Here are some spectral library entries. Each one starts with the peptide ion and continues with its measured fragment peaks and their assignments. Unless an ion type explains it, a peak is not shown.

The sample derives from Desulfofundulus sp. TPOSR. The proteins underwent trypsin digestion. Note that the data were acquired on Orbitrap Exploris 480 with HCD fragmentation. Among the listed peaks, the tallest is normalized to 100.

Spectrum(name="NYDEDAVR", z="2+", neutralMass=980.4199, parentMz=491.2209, productMz=[136.076, 175.120, 250.120, 257.162, 261.088, 274.189, 278.115, 345.226, 376.115, 393.143, 431.144, 460.254, 571.286, 589.297, 686.316, 704.326, 867.390], abundance=[41, 13, 53, 2, 5, 4, 7, 18, 2, 2, 3, 17, 9, 34, 8, 100, 10], annotation=["imm. Y", "y1", "a2", "y2-NH3", "b2-NH3", "y2", "b2", "y3", "b3-NH3", "b3", "DEDA internal", "y4", "y5-H2O", "y5", "y6-H2O", "y6", "y7"])
Confidence in the match: 99%

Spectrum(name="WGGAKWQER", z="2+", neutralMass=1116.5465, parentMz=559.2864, productMz=[159.092, 175.120, 200.140, 301.131, 372.169, 373.700, 432.223, 437.733, 466.244, 550.283, 550.769, 618.303, 746.400, 817.436, 874.458, 931.480], abundance=[66, 26, 10, 20, 9, 9, 22, 23, 80, 9, 73, 100, 33, 12, 32, 72], annotation=["imm. W", "y1", "AK internal", "b3", "b4", "y5^2", "y3", "y7^2", "y8^2", "prec-H2O^2", "prec-NH3^2", "y4", "y5", "y6", "y7", "y8"])
Confidence in the match: 99%

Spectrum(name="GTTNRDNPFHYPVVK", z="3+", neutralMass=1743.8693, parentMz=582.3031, productMz=[110.072, 129.103, 130.087, 136.076, 147.114, 246.183, 371.719, 442.305, 570.764, 576.631, 605.371, 608.316, 645.305, 652.295, 700.823, 742.436, 750.359, 759.340, 793.904, 975.471, 1003.466], abundance=[59, 100, 56, 24, 66, 29, 18, 56, 69, 18, 34, 19, 20, 77, 24, 56, 57, 91, 25, 17, 48], annotation=["imm. H", "y1-H2O", "y1-NH3", "imm. Y", "y1", "y2", "y6^2", "y4", "b10^2", "prec-NH3^3", "y5", "y10^2", "b6", "b11^2", "b12^2", "y6", "b13^2", "b7", "y13^2", "a9", "b9"])
Confidence in the match: 99%

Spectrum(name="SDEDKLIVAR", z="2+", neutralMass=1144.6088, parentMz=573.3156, productMz=[102.056, 175.073, 175.120, 203.068, 242.188, 244.131, 246.158, 345.227, 350.249, 407.764, 447.142, 458.312, 463.280, 472.287, 529.797, 564.308, 571.397, 575.231, 670.310, 688.325, 699.491, 801.399, 814.520, 943.565], abundance=[11, 8, 21, 29, 8, 100, 11, 27, 7, 8, 14, 56, 23, 20, 18, 10, 76, 10, 11, 16, 28, 8, 35, 13], annotation=["imm. E", "a2", "y1", "b2", "KL internal", "DK internal", "y2", "y3", "y6^2", "y7^2", "b4", "y4", "y8-H2O^2", "y8^2", "y9^2", "prec-H2O^2", "y5", "b5", "b6-H2O", "b6", "y6", "b7", "y7", "y8"])
Confidence in the match: 99%

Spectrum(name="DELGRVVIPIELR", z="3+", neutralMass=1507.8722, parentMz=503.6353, productMz=[102.056, 175.121, 217.083, 245.078, 286.147, 288.203, 314.197, 335.683, 340.189, 417.247, 530.334, 571.287, 576.371, 610.359, 627.386, 632.910, 642.364, 670.356, 740.468, 741.435, 769.424, 854.515, 882.507], abundance=[3, 8, 14, 16, 3, 14, 33, 4, 3, 16, 13, 7, 12, 3, 100, 26, 6, 21, 6, 12, 53, 12, 14], annotation=["imm. E", "y1", "a2", "b2", "b5^2", "y2", "y5^2", "b6^2", "PIE internal", "y3", "y4", "b5", "y10^2", "y5-NH3", "y5", "y11^2", "a6", "b6", "y6", "a7", "b7", "a8", "b8"])
Confidence in the match: 99%